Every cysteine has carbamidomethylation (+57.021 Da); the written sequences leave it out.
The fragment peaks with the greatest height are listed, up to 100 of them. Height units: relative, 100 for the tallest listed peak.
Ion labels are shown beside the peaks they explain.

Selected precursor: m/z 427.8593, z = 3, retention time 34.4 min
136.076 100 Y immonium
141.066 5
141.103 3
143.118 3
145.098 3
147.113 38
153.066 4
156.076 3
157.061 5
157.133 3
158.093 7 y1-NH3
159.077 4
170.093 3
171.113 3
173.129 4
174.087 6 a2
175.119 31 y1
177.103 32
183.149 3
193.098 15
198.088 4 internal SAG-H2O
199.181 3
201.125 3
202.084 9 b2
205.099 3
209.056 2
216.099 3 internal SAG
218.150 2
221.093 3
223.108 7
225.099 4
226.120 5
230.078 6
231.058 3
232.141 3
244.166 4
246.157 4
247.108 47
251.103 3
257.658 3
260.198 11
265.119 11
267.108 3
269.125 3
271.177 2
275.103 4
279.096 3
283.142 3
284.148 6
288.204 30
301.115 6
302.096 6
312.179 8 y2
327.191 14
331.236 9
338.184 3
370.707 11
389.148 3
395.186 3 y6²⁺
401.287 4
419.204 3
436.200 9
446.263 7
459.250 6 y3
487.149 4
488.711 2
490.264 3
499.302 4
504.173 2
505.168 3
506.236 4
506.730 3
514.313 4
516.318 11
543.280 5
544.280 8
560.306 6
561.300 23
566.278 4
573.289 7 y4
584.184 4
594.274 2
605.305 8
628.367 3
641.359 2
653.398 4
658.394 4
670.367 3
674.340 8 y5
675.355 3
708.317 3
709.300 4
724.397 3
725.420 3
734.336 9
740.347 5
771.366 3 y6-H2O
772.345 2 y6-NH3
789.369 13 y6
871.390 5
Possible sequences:
1) NSAGYDTNFHR - secure
Error: +2.1 ppm; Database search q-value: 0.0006; Observed mass: 1280.556 Da; Order taken from the database: N1-S2, A3-Y5

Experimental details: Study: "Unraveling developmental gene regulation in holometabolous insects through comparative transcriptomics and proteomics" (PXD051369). The origin of the sample is Bombyx mori. Experimental condition: material: whole animal; time: pupa, day 3 post-pupation; stage: pupa. The enzyme used for digestion was trypsin. Acquired on Orbitrap Exploris 480 with HCD.